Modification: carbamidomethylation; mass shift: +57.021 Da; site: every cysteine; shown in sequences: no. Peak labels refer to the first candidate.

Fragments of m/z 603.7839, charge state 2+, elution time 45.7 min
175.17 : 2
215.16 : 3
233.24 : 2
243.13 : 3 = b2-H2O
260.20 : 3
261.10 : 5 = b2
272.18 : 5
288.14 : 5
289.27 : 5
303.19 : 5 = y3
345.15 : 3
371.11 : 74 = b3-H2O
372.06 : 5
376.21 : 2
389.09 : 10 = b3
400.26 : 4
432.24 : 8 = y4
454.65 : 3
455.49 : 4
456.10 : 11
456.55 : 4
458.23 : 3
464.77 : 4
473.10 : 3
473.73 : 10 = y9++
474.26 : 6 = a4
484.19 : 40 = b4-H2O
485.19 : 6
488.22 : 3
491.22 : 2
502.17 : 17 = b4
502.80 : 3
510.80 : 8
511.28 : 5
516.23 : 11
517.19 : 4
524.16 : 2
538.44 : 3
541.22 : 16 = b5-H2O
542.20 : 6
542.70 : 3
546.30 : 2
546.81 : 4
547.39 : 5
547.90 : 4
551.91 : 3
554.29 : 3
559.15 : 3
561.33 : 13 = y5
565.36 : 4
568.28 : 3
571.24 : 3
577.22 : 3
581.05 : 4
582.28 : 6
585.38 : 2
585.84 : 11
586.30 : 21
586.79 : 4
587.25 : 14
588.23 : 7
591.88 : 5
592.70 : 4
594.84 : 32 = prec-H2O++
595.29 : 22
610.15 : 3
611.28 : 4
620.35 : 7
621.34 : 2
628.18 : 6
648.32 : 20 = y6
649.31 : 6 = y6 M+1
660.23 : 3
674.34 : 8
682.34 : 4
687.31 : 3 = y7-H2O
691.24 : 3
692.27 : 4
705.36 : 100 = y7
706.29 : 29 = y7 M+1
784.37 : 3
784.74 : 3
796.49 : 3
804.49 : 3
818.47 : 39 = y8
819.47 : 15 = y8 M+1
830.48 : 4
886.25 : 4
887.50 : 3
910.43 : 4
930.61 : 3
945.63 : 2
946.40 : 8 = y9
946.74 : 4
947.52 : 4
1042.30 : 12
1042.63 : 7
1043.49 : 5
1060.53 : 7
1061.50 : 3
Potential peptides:
1) EMQLGSEEGVK | almost certain, 99%
Formula: C49H83N13O20S | Calculated mass: 1205.5598 Da | Error: -5.4 ppm | Cleavages seen: 7 of 10 | Species: Prymnesium parvum | Precursor neutral mass: 1205.553 Da

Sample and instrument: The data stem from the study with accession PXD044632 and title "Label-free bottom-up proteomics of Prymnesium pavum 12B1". In terms of species, the sample is from Prymnesium parvum. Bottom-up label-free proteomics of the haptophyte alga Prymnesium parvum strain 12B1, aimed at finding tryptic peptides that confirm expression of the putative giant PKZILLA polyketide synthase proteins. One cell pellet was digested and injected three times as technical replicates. Conditions of this sample: strain: 12B1; material: lyophilized cell pellet; extract: tryptic peptides (urea/SDS lysate). The digest was prepared with trypsin. Instrument: Orbitrap Fusion (fragmentation by CID). Fragment masses are of low resolution, good to about 0.5 m/z.